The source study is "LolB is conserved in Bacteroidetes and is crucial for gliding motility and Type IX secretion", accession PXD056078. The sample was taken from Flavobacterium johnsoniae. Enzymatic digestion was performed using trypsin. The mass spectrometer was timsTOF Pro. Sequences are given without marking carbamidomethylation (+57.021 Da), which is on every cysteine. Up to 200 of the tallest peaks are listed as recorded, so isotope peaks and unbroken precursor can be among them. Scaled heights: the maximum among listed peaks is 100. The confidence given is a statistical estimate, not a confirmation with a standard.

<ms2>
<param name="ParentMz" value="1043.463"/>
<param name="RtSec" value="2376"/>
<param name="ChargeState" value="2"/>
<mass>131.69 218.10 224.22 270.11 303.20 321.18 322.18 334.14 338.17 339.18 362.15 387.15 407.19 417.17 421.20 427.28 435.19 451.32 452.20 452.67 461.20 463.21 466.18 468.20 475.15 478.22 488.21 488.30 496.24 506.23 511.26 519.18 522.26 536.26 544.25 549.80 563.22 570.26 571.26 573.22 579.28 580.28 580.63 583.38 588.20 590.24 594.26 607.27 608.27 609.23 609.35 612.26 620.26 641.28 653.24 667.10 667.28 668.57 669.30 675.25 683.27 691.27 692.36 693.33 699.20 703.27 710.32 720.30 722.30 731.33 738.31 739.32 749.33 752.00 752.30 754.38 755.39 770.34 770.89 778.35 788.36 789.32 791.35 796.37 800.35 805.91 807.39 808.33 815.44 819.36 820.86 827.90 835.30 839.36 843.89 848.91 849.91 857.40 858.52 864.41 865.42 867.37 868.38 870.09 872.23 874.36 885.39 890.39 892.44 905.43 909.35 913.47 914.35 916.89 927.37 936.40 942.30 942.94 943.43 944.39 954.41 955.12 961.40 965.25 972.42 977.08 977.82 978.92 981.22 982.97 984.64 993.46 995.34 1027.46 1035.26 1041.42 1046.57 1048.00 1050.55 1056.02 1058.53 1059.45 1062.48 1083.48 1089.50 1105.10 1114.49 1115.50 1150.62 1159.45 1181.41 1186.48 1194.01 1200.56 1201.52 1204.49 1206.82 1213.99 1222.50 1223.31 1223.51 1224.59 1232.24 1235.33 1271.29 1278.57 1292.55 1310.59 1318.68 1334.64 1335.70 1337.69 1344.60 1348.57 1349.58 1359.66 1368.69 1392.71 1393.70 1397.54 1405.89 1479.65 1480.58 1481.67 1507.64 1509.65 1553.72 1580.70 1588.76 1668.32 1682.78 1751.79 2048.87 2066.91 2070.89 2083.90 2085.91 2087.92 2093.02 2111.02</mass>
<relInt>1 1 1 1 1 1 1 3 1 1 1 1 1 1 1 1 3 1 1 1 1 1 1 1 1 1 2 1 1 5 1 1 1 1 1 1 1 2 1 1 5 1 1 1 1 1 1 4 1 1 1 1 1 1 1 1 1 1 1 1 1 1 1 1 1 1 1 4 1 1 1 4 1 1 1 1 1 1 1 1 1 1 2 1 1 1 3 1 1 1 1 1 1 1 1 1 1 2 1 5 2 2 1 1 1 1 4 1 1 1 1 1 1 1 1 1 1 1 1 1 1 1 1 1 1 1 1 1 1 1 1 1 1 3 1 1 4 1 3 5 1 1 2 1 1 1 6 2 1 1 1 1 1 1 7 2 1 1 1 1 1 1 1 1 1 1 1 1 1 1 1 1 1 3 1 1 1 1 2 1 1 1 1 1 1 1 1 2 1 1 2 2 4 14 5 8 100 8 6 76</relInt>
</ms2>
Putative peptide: FADTATMFSSYGDIGNSSSK (confidence 0.99)
Formula: C89H132N22O34S
Matched intensity: 44%
Bond coverage: 14 of 19
Protein's organism: Flavobacterium johnsoniae
Measured neutral mass: 2084.911 Da
Order taken from the database: F1-D3, N16-S17, S18-K20
Labelled peaks: 321.18 y3, 334.14 b3, 407.19 a4, 417.17 b4-H2O, 435.19 b4, 488.21 b5-H2O, 506.23 b5, 522.26 y5, 579.28 y6, 580.28 y6 isotope, 607.27 b6, 608.27 b6 isotope, 692.36 y7, 710.32 a7, 720.30 b7-H2O, 731.33 y14-H2O++, 738.31 b7, 807.39 y8, 864.41 y9, 867.37 b8-H2O, 868.38 b8-H2O isotope, 885.39 b8, 954.41 b9-H2O, 961.40 y19-NH3++, 972.42 b9, 1027.46 y10, 1041.42 b10-H2O, 1059.45 b10, 1114.49 y11, 1115.50 y11 isotope, 1201.52 y12, 1204.49 b11-H2O, 1222.50 b11, 1223.51 b11 isotope, 1348.57 y13, 1349.58 y13 isotope, 1479.65 y14, 1507.64 b14, 1580.70 y15, 2085.91 precursor